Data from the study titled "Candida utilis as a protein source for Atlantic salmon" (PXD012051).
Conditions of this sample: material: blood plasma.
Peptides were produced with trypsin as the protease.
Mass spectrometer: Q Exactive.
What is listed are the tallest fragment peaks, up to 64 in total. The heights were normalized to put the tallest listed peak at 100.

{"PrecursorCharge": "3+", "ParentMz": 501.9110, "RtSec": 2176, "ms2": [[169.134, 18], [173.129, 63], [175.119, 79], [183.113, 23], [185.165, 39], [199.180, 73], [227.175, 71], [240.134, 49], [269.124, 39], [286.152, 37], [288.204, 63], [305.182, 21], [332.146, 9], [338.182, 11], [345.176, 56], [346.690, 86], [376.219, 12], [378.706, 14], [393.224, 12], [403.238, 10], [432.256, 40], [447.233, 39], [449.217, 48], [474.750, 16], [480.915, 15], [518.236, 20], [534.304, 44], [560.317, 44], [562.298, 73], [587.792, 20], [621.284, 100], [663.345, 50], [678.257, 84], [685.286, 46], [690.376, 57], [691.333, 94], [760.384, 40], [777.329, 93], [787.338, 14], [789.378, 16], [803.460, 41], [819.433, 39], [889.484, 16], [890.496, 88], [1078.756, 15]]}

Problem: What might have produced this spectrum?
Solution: ERYIEKFEM[+15.9949]DK
Estimated probability: 0.95
Lower-ranked matches: none close

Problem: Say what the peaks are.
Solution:
685.286: y5
286.152: b2
449.217: b3
562.298: b4
691.333: b5
819.433: b6
345.176: y3-CH4SO
621.284: y5-CH4SO
269.124: b2-NH3
474.750: b7-H2O^2+
534.304: a4
663.345: a5

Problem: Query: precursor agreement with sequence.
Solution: Calculated m/z: 501.9098; error: +2.4 ppm.

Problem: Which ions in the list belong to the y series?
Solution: y5.

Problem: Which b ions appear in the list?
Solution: b2, b3, b4, b5 and b6.